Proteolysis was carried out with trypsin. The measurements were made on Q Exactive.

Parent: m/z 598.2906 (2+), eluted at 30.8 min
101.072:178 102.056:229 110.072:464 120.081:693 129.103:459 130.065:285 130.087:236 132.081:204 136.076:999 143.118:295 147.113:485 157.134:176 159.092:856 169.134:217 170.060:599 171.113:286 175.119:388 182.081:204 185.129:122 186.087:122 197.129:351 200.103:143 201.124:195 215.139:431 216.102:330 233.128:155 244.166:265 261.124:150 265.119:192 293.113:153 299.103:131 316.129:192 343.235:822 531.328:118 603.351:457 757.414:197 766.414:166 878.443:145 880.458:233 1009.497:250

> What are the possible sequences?
WENYPYPVK, probability 99%

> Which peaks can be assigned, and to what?
102.056  imm(E)
129.103  y_1-H2O
130.087  y_1-NH3
136.076  imm(Y)
147.113  y_1
159.092  imm(W)
316.129  b_2
343.235  y_3
603.351  y_5
766.414  y_6
880.458  y_7
1009.497  y_8